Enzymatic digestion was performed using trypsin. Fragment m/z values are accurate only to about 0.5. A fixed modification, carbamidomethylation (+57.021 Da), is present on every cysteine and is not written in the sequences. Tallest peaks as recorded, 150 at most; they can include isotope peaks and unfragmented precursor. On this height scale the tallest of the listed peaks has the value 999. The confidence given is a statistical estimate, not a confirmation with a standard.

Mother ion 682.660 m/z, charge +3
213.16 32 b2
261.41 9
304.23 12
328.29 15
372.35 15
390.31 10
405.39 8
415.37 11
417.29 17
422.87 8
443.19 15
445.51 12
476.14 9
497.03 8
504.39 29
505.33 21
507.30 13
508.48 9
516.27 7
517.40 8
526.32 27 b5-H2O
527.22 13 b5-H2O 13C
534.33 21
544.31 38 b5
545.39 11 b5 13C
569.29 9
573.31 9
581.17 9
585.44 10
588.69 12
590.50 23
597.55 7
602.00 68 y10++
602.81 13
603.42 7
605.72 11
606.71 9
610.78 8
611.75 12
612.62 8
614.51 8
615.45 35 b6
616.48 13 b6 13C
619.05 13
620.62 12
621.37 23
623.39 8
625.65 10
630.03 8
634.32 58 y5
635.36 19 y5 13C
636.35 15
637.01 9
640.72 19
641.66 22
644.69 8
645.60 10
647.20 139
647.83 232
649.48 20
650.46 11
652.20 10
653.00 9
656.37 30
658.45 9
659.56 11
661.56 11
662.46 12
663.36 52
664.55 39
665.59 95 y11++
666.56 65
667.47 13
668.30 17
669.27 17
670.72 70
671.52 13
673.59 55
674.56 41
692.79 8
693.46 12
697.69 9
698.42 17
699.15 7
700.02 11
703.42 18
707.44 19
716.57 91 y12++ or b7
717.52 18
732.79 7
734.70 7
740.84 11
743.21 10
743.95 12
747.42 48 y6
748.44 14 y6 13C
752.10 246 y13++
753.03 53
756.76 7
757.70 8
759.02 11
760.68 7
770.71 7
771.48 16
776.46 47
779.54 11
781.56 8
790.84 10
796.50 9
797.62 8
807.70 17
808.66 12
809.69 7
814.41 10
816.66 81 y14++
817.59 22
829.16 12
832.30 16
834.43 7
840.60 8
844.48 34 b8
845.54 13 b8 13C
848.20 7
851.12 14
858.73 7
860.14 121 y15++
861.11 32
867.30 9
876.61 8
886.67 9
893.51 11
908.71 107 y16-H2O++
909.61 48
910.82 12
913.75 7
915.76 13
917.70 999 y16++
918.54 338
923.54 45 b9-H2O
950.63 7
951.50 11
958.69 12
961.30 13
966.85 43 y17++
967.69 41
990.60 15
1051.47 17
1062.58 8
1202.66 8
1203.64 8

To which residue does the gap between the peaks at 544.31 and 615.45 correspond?
It works out to 71.14, which fits alanine (A) (residue mass 71.04).

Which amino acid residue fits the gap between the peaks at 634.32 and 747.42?
The step is 113.10; leucine or isoleucine (L/I) has residue mass 113.08 and matches it.

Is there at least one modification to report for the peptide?
No, there is none to report.

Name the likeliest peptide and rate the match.
IVDSEATKPDGWLEDENK (prob. 99%)

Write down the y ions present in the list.
y5, y6, y10, y11, y13, y14, y15, y16 and y17.